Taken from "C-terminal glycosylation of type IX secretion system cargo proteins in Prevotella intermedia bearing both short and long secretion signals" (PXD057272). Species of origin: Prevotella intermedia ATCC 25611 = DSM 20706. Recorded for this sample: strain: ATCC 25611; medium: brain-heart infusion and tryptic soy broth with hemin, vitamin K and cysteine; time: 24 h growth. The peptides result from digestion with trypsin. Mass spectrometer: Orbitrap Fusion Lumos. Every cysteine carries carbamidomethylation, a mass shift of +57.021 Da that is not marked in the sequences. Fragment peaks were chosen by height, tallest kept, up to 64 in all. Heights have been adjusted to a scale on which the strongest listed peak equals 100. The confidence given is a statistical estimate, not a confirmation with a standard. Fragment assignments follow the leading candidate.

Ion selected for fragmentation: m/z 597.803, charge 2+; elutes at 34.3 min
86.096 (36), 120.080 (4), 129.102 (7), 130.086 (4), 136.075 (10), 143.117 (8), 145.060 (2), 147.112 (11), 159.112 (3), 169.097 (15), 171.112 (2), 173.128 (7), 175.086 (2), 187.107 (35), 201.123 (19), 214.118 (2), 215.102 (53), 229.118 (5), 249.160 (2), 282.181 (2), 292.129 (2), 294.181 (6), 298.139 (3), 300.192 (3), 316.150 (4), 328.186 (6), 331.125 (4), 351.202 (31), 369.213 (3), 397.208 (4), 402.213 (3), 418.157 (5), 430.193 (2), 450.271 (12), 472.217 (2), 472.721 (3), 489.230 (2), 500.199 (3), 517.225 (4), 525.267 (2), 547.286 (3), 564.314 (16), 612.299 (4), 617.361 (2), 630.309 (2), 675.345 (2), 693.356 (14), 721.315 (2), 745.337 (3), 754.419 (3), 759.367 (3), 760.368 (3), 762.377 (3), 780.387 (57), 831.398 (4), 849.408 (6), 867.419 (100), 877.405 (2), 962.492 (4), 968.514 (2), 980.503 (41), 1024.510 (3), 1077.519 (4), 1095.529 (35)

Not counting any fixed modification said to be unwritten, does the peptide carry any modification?
No, there is none to report.

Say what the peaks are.
m/z 147.112: y1 +K
m/z 294.181: y2 +F
m/z 351.202: y3 +G
m/z 450.271: y4 +V
m/z 564.314: y5 +N
m/z 693.356: y6 +E
m/z 780.387: y7 +S
m/z 867.419: y8 +S
m/z 980.503: y9 +L
m/z 1095.529: y10 +D
m/z 215.102: b2 +VD
m/z 328.186: b3 +L
m/z 745.337: b7
m/z 129.102: y1-H2O
m/z 130.086: y1-NH3
m/z 547.286: y5-NH3
m/z 675.345: y6-H2O
m/z 762.377: y7-H2O
m/z 849.408: y8-H2O
m/z 962.492: y9-H2O
m/z 1077.519: y10-H2O
m/z 397.208: b4-H2O
m/z 187.107: a2
m/z 300.192: a3
m/z 173.128: internal LS-CO
m/z 201.123: internal LS
m/z 214.118: internal NV
m/z 229.118: internal DL
m/z 298.139: internal DLS-H2O
m/z 316.150: internal DLS
m/z 331.125: internal SEN
m/z 418.157: internal SSEN
m/z 430.193: internal SENV
m/z 86.096: imm L/I
m/z 120.080: imm F

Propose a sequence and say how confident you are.
VDLSSENVGFK [99%]

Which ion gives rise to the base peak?
m/z 867.419 is labelled y8, which refers to the last 8 residues (SSENVGFK), charge 1+.